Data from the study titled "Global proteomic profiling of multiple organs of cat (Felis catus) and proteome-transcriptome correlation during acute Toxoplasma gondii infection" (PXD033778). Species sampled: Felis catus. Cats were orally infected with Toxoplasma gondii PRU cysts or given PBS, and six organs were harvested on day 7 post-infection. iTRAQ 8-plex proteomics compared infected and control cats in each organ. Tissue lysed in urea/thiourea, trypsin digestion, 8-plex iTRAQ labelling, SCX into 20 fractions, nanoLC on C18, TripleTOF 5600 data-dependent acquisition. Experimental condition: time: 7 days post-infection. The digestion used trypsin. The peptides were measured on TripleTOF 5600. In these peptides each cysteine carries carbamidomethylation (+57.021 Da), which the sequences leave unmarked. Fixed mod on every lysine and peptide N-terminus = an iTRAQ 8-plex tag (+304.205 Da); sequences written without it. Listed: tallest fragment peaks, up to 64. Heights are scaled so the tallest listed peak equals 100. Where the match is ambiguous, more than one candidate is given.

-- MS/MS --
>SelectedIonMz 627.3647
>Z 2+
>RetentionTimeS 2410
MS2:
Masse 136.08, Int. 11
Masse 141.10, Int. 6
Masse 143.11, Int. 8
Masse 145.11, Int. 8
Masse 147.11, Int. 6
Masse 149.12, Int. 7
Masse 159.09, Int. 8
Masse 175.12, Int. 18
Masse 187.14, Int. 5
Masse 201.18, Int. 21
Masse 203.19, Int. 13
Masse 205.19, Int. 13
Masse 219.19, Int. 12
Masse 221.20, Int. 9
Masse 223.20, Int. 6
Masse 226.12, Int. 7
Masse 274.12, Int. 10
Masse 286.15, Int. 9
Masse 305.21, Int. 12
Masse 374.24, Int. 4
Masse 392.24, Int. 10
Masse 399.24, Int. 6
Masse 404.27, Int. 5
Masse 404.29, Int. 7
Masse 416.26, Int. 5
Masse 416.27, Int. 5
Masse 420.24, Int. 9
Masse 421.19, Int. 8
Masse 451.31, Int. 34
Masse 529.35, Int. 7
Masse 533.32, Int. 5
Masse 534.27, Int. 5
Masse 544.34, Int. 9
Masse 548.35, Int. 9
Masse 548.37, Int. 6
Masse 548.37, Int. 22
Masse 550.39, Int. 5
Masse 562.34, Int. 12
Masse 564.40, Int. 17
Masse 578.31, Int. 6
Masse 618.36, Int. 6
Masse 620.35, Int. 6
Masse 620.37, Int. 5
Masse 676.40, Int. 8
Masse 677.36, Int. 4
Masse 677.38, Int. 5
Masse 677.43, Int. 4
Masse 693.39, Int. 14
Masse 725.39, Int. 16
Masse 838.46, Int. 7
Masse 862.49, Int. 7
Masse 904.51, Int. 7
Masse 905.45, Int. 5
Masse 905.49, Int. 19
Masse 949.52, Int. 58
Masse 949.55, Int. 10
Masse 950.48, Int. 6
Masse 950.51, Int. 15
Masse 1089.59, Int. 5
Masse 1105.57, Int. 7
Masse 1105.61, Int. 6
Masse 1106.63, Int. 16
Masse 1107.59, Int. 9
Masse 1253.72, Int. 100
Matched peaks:
159.09 → imm(W)
175.12 → y1
286.15 → y2-NH3
305.21 → intact tag
392.24 → b1
399.24 → y3-NH3
416.26 → y3
529.35 → y4
578.31 → b2
618.36 → p-H2O++
676.40 → y5
725.39 → b3
838.46 → b4
862.49 → y6
1253.72 → p
Candidate: SWFILQR (prob. 0.90)
Theoretical neutral mass: 1252.7235 Da
Precursor error: -6.9 ppm
Intensity explained: 31%
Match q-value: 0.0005
Neutral mass: 1252.715 Da
Order not fixed by the main ion series: L5-Q6